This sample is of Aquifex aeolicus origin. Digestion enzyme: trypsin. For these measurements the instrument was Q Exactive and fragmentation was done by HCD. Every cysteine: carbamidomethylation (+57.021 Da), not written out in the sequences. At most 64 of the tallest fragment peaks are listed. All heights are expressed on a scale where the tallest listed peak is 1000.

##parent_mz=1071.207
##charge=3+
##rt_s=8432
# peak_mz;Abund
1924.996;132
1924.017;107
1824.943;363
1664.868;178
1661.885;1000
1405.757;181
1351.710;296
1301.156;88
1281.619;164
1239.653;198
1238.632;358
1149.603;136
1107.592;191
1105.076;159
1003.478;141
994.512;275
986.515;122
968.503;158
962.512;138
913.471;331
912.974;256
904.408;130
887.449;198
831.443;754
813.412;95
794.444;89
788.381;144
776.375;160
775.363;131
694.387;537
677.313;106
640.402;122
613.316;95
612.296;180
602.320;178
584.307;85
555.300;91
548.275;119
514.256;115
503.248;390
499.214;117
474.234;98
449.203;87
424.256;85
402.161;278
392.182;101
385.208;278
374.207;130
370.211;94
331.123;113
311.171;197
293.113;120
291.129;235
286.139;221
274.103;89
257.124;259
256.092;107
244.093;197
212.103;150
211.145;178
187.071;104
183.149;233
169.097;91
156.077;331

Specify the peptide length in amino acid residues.
Its length is 28 residues.

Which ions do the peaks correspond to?
m/z 156.08: y1
m/z 257.12: y2
m/z 370.21: y3
m/z 694.39: y6
m/z 831.44: y7
m/z 994.51: y8
m/z 1107.59: y9
m/z 1238.63: y10
m/z 1351.71: y11
m/z 1661.89: y14
m/z 1824.94: y15
m/z 912.97: y15++
m/z 1924.02: y16
m/z 962.51: y16++
m/z 1105.08: y19++
m/z 274.10: b3
m/z 402.16: b4
m/z 499.21: b5
m/z 612.30: b6
m/z 775.36: b7
m/z 904.41: b8
m/z 1003.48: b9
m/z 256.09: b3-H2O
m/z 584.31: a6
m/z 183.15: int(PI-CO)
m/z 187.07: int(GE)
m/z 211.15: int(PI)
m/z 212.10: int(PN)
m/z 244.09: int(DQ)
m/z 286.14: int(EVG)
m/z 293.11: int(YE)
m/z 311.17: int(PNV)
m/z 331.12: int(SDQ)
m/z 374.21: int(PIY)
m/z 385.21: int(VGEV)
m/z 392.18: int(YEV)
m/z 424.26: int(PNVI)
m/z 449.20: int(YEVG)
m/z 474.23: int(VYPN)
m/z 503.25: int(PIYE)
m/z 602.32: int(PIYEV)
m/z 913.47: y15++ iso1

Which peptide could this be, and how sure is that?
ASDQPIYEVGEVVYPNVIMIYHPQVITH
Assignment confidence: 99%
Competing matches: none close

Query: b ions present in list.
b3, b4, b5, b6, b7, b8 and b9.

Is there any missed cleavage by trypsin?
None present.

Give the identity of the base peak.
The ion y14 accounts for m/z 1661.885: the last 14 residues (PNVIMIYHPQVITH), charge 1+.

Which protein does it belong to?
Ferredoxin oxidoreductase gamma subunit (forG2, O67231), residues 55 to 82.